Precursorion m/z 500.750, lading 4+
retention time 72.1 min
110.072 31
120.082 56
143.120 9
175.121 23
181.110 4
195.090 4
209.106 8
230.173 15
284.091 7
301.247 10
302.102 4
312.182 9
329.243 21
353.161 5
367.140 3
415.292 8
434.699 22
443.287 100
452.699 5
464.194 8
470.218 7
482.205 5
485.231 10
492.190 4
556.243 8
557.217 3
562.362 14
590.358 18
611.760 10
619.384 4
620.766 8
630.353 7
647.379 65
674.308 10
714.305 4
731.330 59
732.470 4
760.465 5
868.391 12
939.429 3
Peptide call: [TMT6plex]-VNFGIEGDAHGGDW[Trp->Kynurenin]HR
ID confidence: 90%
PTMs: a TMT 6/10/11-plex tag on the N-terminus and oxidation to kynurenine on W14 | Backbone bonds with an ion: 12 of 15 | Protein: MOSC domain containing protein (Dhaf_1402, B8FNT3) | Residues: 27-42 | Organism: Desulfitobacterium hafniense
Fragment annotation:
* 443.287 = b2
* 647.379 = b4
* 731.330 = y6
* 120.082 = imm F
* 110.072 = imm H
* 175.121 = y1
* 434.699 = y7++
* 329.243 = b1
* 590.358 = b3
* 230.173 = whole tag
* 562.362 = a3
* 868.391 = y7
* 674.308 = y5
* 485.231 = y3-NH3
* 611.760 = y11-H2O++
* 301.247 = a1
* 312.182 = y2
* 620.766 = y11++
* 556.243 = y10++
* 415.292 = a2
* 209.106 = AH internal
* 284.091 = EGD-H2O internal
* 470.218 = y8++
* 630.353 = b4-NH3
* 760.465 = b5
* 181.110 = AH-CO internal
* 714.305 = y6-NH3
* 619.384 = a4
* 195.090 = HG internal
* 302.102 = EGD internal
* 732.470 = a5
* 367.140 = HGGD internal
* 939.429 = y8

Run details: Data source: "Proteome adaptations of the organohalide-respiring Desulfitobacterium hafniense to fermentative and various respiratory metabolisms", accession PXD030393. Source organism: Desulfitobacterium hafniense DCB-2. Experimental condition: strain: DCB-2; material: cells; extract: OFF-Gel peptide fraction; fraction: 05. Proteolytic enzyme: trypsin. Instrument: Orbitrap Fusion Lumos (fragmentation by HCD).